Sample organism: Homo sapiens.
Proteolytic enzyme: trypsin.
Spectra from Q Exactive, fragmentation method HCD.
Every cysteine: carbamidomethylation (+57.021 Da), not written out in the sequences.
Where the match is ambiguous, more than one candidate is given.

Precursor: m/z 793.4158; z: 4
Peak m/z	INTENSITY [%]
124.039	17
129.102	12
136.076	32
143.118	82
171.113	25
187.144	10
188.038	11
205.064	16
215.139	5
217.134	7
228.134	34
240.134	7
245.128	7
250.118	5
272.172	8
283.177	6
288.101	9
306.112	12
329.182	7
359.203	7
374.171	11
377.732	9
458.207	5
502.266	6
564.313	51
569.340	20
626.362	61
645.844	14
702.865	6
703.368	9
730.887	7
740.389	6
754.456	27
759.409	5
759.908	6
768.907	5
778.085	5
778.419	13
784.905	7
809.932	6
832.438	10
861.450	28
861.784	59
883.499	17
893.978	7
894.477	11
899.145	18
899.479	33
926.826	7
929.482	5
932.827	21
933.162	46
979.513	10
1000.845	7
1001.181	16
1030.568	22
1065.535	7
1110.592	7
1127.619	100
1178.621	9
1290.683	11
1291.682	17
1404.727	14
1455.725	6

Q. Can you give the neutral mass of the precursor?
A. The expression (m/z − 1.00728) × 4 evaluates to 3169.634 Da.

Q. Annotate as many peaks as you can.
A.
| m/z | ion |
|---|---|
| 272.172 | y2 +PR |
| 359.203 | y3 +S |
| 569.340 | y5 +PL |
| 626.362 | y6 +G |
| 754.456 | y7 +K |
| 377.732 | y7^2 |
| 883.499 | y8 +E |
| 1030.568 | y9 +F |
| 1127.619 | y10 +P |
| 564.313 | y10^2 |
| 1290.683 | y11 +Y |
| 645.844 | y11^2 |
| 1404.727 | y12 +N |
| 702.865 | y12^2 |
| 759.409 | y13^2 +I |
| 809.932 | y14^2 +T |
| 893.978 | y16^2 +PA |
| 740.389 | y19^3 +FRE |
| 778.085 | y20^3 +L |
| 832.438 | y21^3 +Y |
| 1291.682 | y22^2 +S |
| 861.450 | y22^3 |
| 899.145 | y23^3 +L |
| 932.827 | y24^3 +T |
| 1000.845 | y26^3 +GM[+15.9949] |
| 171.113 | b2 +GL |
| 228.134 | b3 +G |
| 1110.592 | y10-NH3 |
| 458.207 | b5-H2O |
| 143.118 | a2 |
| 187.144 | internal TL-CO |
| 205.064 | internal GM[+15.9949] |
| 215.139 | internal TL |
| 217.134 | internal PF-CO |
| 245.128 | internal PF |
| 283.177 | internal KGP |
| 288.101 | internal GM[+15.9949]T-H2O |
| 306.112 | internal GM[+15.9949]T |
| 329.182 | internal TIN |
| 374.171 | internal PFE |
| 502.266 | internal PFEK |
| 136.076 | Imm-Y |
| 703.368 | y12^2 isotope |
| 759.908 | y13^2 isotope |
| 778.419 | y20^3 isotope |
| 861.784 | y22^3 isotope |
| 894.477 | y16^2 isotope |
| 899.479 | y23^3 isotope |
| 933.162 | y24^3 isotope |
| 1001.181 | y26^3 isotope |

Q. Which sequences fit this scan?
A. GLGM[+15.9949]TLSYLFREPATINYPFEKGPLSPR
How sure: 99%
Alternatives: none close

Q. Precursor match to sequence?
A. That is an error of +2.2 ppm, since the calculated m/z is 793.4140.

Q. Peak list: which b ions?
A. b2 and b3.

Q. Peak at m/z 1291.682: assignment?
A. m/z 1291.682, ion y22^2, the last 22 residues (SYLFREPATINYPFEKGPLSPR), charge 2+.